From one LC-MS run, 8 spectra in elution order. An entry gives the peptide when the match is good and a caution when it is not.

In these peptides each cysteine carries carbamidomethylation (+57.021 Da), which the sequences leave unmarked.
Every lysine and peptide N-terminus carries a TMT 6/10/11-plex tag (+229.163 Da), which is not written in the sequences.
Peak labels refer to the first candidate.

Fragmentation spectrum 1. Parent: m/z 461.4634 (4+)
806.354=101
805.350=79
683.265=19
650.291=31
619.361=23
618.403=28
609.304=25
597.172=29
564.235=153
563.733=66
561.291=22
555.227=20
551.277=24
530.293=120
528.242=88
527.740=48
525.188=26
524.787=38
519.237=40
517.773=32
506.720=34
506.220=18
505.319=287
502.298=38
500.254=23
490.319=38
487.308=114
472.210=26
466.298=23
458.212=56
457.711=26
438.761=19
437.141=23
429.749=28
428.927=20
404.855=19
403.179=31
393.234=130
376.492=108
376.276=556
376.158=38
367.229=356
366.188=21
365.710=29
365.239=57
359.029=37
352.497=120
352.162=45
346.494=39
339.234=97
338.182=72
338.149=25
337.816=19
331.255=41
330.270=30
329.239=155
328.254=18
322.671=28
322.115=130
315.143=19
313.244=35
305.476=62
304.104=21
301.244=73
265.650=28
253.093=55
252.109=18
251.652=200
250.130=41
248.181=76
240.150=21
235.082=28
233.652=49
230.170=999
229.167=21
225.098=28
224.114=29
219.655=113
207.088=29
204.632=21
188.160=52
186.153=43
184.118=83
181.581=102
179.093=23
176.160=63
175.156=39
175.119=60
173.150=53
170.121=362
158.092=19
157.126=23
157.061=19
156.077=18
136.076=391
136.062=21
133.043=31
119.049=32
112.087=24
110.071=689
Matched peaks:
y1+ +K	376.276
y2+ +E	505.319
y3+ +I	618.403
b1+ +H	367.229
b1++	184.118
b2+ +Y	530.293
b2++	265.650
b4+ +CD	805.350
b4++	403.179
y2-H2O+	487.308
b6-H3PO4++	506.220
b7-H3PO4++	563.733
a1+	339.234
a2+	502.298
Imm-H	110.071
Imm-C(cam)	133.043
Imm-Y	136.076
tag ion	230.170
b6-H3PO4++ 13C	506.720
b7-H3PO4++ 13C	564.235
b4+ 13C	806.354
Proposed sequence: HYCDHS[Phospho]DIEK selected as M+1 (confident)
Elemental formula: C70[13C]8H119N18[15N]2O27PS; Cleavages seen: 6 of 9

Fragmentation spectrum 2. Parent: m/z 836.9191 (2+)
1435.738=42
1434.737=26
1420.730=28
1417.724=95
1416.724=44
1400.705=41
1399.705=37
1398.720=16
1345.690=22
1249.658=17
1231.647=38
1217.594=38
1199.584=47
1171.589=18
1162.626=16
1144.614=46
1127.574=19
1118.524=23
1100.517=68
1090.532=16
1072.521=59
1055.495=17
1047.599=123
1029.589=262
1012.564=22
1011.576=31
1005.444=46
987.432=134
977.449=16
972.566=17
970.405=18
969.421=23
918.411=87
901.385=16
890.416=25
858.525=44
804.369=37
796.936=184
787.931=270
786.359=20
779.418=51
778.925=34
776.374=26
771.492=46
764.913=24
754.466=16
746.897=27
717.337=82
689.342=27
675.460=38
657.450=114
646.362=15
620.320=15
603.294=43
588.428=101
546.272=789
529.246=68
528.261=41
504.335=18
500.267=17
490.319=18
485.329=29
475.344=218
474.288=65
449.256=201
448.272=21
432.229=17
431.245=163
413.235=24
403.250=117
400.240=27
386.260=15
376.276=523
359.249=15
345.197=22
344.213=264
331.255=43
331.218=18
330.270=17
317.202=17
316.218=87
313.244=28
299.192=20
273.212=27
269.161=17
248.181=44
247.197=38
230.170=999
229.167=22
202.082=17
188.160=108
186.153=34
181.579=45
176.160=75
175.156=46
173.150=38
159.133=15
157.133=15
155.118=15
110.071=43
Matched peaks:
y1+ +K	376.276
y2+ +V	475.344
y3+ +I	588.428
y4+ +S	675.460
y8+	1047.599
y9+ +N[Deamidated]	1162.626
b1+ +N	344.213
y1-NH3+	359.249
y4-H2O+	657.450
y5-H2O+	771.492
y6-H2O+	858.525
y7-H2O+	972.566
y8-H2O+	1029.589
y9-H2O+	1144.614
y10-H3PO4+	1231.647
b2-H3PO4+	413.235
b3-H3PO4+	528.261
b6-H3PO4+	786.359
b8-H3PO4+	987.432
b9-H3PO4+	1100.517
b10-H3PO4+	1199.584
a1+	316.218
precursor-H3PO4++	787.931
tag ion	230.170
Proposed sequence: NS[Phospho]N[Deamidated]GNSNSIVK (leaning)

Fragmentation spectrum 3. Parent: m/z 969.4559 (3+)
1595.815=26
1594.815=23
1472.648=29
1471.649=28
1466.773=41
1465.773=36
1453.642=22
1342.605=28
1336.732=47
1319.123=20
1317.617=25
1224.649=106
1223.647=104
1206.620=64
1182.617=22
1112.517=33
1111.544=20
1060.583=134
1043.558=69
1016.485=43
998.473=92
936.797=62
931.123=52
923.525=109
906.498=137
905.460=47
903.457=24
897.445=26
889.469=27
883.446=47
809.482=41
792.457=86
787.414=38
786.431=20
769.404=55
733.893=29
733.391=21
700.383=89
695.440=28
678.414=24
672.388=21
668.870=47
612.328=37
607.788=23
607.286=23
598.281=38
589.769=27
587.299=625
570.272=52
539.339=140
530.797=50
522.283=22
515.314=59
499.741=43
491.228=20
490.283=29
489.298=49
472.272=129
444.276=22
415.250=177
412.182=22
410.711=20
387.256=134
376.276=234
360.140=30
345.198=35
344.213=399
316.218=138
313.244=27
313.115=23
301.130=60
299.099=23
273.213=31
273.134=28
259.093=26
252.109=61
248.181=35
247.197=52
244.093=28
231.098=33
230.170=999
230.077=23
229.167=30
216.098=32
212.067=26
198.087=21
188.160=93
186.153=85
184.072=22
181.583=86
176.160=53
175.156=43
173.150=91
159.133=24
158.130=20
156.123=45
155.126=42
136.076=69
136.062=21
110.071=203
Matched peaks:
y1+ +K	376.276
y2+ +Y	539.339
y3+ +R	695.440
y4+ +N	809.482
y5+ +N	923.525
y6+ +H	1060.583
y6++	530.797
y7+ +Y	1223.647
y7++	612.328
y8+ +I	1336.732
y8++	668.870
y9+ +E	1465.773
y9++	733.391
y10+ +E	1594.815
y12++ +NT	905.460
b1+ +N	344.213
b2+ +A	415.250
b3+ +G	472.272
b4+ +D	587.299
b5+ +L	700.383
y3-NH3+	678.414
y4-NH3+	792.457
y5-NH3+	906.498
y6-NH3+	1043.558
y6-NH3++	522.283
y7-NH3+	1206.620
b4-NH3+	570.272
b6-H3PO4+	769.404
b7-H3PO4+	883.446
b8-H3PO4+	998.473
b9-H3PO4+	1112.517
b11-H3PO4+	1342.605
b12-H3PO4+	1471.649
a1+	316.218
a2+	387.256
a3+	444.276
a5+	672.388
NT-H2O internal	198.087
NT internal	216.098
ND internal	230.077
TE internal	231.098
AGD internal	244.093
HN internal	252.109
EE internal	259.093
YH-CO internal	273.134
YH internal	301.130
TEE internal	360.140
Imm-H	110.071
Imm-Y	136.076
tag ion	230.170
y9++ 13C	733.893
y7+ 13C	1224.649
y9+ 13C	1466.773
b12-H3PO4+ 13C	1472.648
y10+ 13C	1595.815
Proposed sequence: NAGDLS[Phospho]NDNTEEIYHNNRYK selected as M+1 (fairly confident)
Elemental formula: C114[13C]8H188N33[15N]2O45P; Cleavages seen: 16 of 19

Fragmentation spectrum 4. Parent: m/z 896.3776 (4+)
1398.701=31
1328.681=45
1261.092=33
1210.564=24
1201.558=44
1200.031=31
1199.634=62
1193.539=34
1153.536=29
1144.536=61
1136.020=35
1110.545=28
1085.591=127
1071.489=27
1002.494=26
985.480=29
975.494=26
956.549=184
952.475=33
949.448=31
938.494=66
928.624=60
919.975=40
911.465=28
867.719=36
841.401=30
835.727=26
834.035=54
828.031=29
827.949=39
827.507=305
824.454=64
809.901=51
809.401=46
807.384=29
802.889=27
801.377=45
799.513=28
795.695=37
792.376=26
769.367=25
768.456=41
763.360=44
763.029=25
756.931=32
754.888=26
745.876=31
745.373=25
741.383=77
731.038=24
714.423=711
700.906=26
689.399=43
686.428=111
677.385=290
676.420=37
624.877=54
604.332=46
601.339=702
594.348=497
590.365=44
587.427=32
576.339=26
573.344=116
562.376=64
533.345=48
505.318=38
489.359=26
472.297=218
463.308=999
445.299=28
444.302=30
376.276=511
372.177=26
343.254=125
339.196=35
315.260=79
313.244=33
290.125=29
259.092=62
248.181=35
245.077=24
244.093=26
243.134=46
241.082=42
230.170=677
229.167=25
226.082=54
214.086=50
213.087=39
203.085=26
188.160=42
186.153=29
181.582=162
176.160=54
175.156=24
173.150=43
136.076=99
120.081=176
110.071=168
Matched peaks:
y1+ +K	376.276
y2+ +S	463.308
y3+ +M	594.348
y4+ +M[Oxidation]	741.383
y6+ +NF	1002.494
b1+ +L	343.254
b2+ +E	472.297
b3+ +E	601.339
b4+ +I	714.423
b5+ +I	827.507
b6+ +E	956.549
b7+ +E	1085.591
b8+ +N	1199.634
b9+ +E	1328.681
y2-H2O+	445.299
y3-H2O+	576.339
y4-CH4SO+	677.385
y5-CH4SO+	824.454
y6-CH4SO+	938.494
y8-CH4SO+	1110.545
a1+	315.260
a2+	444.302
a3+	573.344
a4+	686.428
a5+	799.513
EN-H2O internal	226.082
EE-H2O internal	241.082
EI internal	243.134
EN internal	244.093
EE internal	259.092
EEI internal	372.177
Imm-H	110.071
Imm-F	120.081
tag ion	230.170
Proposed sequence: LEEIIEENES[Phospho]HT[Phospho]ERT[Phospho]EGDNFM[Oxidation]MSK (leaning)

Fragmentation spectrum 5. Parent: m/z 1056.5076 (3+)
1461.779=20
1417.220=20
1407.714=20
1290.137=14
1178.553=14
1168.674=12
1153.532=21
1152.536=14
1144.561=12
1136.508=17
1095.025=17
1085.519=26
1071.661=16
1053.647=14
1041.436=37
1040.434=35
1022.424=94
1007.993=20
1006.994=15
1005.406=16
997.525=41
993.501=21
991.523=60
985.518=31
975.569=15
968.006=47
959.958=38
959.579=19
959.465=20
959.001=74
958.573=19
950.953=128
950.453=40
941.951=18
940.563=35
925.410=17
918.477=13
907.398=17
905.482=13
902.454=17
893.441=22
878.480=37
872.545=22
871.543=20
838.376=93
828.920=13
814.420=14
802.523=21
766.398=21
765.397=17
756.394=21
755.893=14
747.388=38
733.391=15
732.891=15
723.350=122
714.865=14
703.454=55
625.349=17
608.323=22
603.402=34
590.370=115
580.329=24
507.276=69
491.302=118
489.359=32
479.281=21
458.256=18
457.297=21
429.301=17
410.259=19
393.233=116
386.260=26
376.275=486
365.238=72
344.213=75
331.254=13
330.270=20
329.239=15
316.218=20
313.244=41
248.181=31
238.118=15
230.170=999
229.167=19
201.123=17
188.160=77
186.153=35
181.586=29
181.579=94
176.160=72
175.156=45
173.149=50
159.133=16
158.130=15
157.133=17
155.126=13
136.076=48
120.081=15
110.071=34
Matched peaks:
y1+ +K	376.275
y2+ +D	491.302
y3+ +V	590.370
y4+ +I	703.454
y5+ +V	802.523
b1+ +Y	393.233
b2+ +N	507.276
b3+ +T	608.323
b4+ +D	723.350
b5+ +D	838.376
b6+ +S	925.410
b7+ +D	1040.434
b9++ +IK	755.893
y6-H3PO4+	871.543
y7-H3PO4+	958.573
y8-H3PO4+	1071.661
b6-H2O+	907.398
b7-H2O+	1022.424
a1+	365.238
a2+	479.281
a3+	580.329
Imm-Y	136.076
tag ion	230.170
b9++ 13C	756.394
y6-H3PO4+ 13C	872.545
y7-H3PO4+ 13C	959.579
b7+ 13C	1041.436
Proposed sequence: YNTDDSDIKY[Phospho]EDISS[Phospho]VIVDK selected as M+1 (leaning) / YNTDDSDIKY[Phospho]EDIS[Phospho]SVIVDK selected as M+1 (doubtful) / YNTDDSDIKYEDIS[Phospho]S[Phospho]VIVDK selected as M+1 (doubtful)
The fragments leave the site open.

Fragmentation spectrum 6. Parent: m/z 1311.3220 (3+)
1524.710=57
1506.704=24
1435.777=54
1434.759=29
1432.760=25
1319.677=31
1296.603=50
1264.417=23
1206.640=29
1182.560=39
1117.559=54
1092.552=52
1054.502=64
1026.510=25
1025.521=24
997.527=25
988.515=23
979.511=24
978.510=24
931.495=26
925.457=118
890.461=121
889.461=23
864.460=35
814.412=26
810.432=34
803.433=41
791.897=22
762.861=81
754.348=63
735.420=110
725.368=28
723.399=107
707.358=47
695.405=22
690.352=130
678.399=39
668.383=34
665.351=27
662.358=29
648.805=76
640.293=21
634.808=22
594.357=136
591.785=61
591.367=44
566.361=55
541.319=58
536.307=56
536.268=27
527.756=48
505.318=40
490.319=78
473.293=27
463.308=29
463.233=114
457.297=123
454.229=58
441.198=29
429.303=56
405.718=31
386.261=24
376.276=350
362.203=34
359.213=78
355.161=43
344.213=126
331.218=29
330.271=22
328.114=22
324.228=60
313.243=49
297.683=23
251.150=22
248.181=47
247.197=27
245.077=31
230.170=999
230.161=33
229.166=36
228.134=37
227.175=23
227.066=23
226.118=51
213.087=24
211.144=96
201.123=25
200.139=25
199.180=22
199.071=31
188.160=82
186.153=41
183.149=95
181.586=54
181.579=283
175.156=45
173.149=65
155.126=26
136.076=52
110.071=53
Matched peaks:
y1+ +K	376.276
y2+ +N	490.319
y3+ +T	591.367
y4+ +S	678.399
y5+ +G	735.420
y6+ +E	864.460
y7+ +N	978.510
y8+ +N	1092.552
y10+ +NL	1319.677
y11+ +L	1432.760
b1+ +N	344.213
b2+ +L	457.297
b3+ +H	594.357
b3++	297.683
b4+ +E	723.399
b4++	362.203
b5+ +S	810.432
b5++	405.718
b6+ +D	925.457
b6++	463.233
b7+ +E	1054.502
b7++	527.756
b8+ +Q	1182.560
b8++	591.785
b9+ +N	1296.603
b9++	648.805
b11+ +ID	1524.710
b11++	762.861
y2-NH3+	473.293
b6-H2O++	454.229
b9-NH3++	640.293
b11-H2O+	1506.704
b11-NH3++	754.348
a2+	429.303
a3+	566.361
a4+	695.405
a7+	1026.510
PI-CO internal	183.149
IL-CO internal	199.180
NI-CO internal	200.139
PI internal	211.144
DE-H2O internal	227.066
IL internal	227.175
NI internal	228.134
DE internal	245.077
LH internal	251.150
PIL internal	324.228
Imm-H	110.071
tag ion	230.170
y7+ 13C	979.511
Proposed sequence: NLHESDEQNIDILT[Phospho]DEPILLNLNNEGSTNK selected as M+1 (confident)
Elemental formula: C158[13C]8H271N42[15N]2O63P; Cleavages seen: 20 of 29

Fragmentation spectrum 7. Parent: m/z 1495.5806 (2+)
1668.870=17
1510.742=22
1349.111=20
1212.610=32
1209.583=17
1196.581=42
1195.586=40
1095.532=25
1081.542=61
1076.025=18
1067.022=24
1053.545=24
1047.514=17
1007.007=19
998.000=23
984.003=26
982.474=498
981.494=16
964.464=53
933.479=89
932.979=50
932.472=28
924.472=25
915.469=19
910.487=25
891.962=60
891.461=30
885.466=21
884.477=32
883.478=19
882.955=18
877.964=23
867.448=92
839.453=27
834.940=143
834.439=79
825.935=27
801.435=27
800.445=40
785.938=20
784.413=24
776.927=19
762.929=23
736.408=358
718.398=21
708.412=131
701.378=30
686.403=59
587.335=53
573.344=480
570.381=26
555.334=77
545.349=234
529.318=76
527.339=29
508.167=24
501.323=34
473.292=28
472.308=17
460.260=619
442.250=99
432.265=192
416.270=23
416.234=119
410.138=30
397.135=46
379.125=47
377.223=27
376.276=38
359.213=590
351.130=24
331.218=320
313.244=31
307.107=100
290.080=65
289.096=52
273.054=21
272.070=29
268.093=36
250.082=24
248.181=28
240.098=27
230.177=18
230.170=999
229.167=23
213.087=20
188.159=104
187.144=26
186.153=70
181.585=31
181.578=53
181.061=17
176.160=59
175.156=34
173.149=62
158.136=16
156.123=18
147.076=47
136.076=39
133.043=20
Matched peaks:
y1+ +Q	147.076
y2+ +C	307.107
b1+ +E	359.213
b2+ +T	460.260
b3+ +L	573.344
b4+ +Y	736.408
b5+ +M	867.448
b6+ +D	982.474
b7+ +V	1081.542
b8+ +N	1195.586
b9++ +K	776.927
b10++ +D	834.439
b11++ +N	891.461
y2-H2O+	289.096
y2-NH3+	290.080
b2-H2O+	442.250
b3-H2O+	555.334
b4-H2O+	718.398
b6-H2O+	964.464
b11-NH3++	882.955
b12-H3PO4++	932.979
a1+	331.218
a2+	432.265
a3+	545.349
a4+	708.412
a5+	839.453
a7+	1053.545
YMD internal	410.138
NK internal	472.308
KD internal	473.292
NKD internal	587.335
DVNK internal	686.403
NKDN internal	701.378
Imm-C(cam)	133.043
Imm-Y	136.076
tag ion	230.170
b10++ 13C	834.940
b11++ 13C	891.962
b12-H3PO4++ 13C	933.479
b8+ 13C	1196.581
Proposed sequence: ETLYMDVNKDNT[Phospho]ES[Phospho]S[Phospho]EECQ (confident)
Elemental formula: C107[13C]8H185N26[15N]2O54P3S2; Cleavages seen: 13 of 18

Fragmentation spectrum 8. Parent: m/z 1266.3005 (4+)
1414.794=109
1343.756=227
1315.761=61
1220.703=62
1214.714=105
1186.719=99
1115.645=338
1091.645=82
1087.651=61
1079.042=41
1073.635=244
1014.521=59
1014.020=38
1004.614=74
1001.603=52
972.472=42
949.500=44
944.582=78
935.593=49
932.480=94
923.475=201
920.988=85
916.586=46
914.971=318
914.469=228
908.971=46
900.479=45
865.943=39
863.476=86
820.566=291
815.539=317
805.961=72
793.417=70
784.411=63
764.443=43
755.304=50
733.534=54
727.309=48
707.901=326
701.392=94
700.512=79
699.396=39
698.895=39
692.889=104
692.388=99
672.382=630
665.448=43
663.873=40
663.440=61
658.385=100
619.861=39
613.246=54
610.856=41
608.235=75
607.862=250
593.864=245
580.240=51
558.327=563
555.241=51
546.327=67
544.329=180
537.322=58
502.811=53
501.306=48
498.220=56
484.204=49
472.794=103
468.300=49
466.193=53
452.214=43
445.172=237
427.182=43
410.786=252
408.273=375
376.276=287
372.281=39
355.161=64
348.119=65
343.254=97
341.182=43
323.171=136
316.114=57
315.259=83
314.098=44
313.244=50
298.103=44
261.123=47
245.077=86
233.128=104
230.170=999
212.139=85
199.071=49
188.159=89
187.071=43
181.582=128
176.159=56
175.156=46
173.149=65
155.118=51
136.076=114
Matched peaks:
y1+ +K	376.276
y2+ +K	733.534
y3+ +S	820.566
y3++	410.786
y4+ +D	935.593
y4++	468.300
b1+ +L	343.254
b2+ +K	700.512
b3+ +D	815.539
b3++	408.273
b4+ +E	944.582
b4++	472.794
b5+ +G	1001.603
b5++	501.306
b6+ +N	1115.645
b6++	558.327
b7+ +V	1214.714
b7++	607.862
b8+ +E	1343.756
b8++	672.382
b9+ +A	1414.794
b9++	707.901
b10++ +L	764.443
y5-H3PO4+	1004.614
y5-H3PO4++	502.811
y6-H3PO4+	1091.645
y6-H3PO4++	546.327
y7-H3PO4++	619.861
y8-H3PO4++	701.392
y12-H3PO4++	972.472
b8-NH3++	663.873
b9-H2O++	698.895
b11-H3PO4++	805.961
b12-H3PO4++	863.476
b13-H3PO4++	920.988
b14-H3PO4++	949.500
b15-H3PO4++	1014.020
a1+	315.259
a4+	916.586
a6+	1087.651
a7+	1186.719
a8+	1315.761
EG internal	187.071
PY-CO internal	233.128
DE internal	245.077
PY internal	261.123
GEE-H2O internal	298.103
GEE internal	316.114
Imm-Y	136.076
tag ion	230.170
b9-H2O++ 13C	699.396
b15-H3PO4++ 13C	1014.521
Proposed sequence: LKDEGNVEALT[Phospho]DDGEEGS[Phospho]IDEADPYS[Phospho]DYFSS[Phospho]DSKK (tentative) / LKDEGNVEALT[Phospho]DDGEEGS[Phospho]IDEADPY[Phospho]SDYFSS[Phospho]DSKK (doubtful) / LKDEGNVEALT[Phospho]DDGEEGSIDEADPY[Phospho]S[Phospho]DYFSS[Phospho]DSKK (doubtful)
The fragments leave the site open.

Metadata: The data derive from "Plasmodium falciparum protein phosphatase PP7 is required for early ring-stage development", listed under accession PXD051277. Sample species: Plasmodium falciparum 3D7. The sample: strain: 3D7 DiCre PP7-HA:loxP; material: schizonts (saponin-lysed parasite pellet); medium: RPMI 1640 with Albumax II in human erythrocytes; extract: SMOAC phosphopeptide enrichment, basic reversed-phase fractionation; tmt channels: vehicle (DMSO) vs rapamycin-induced PP7 disruption, 5 each; fraction: fraction 4. The proteins had been digested by trypsin. Run on Orbitrap Eclipse, fragmented with HCD.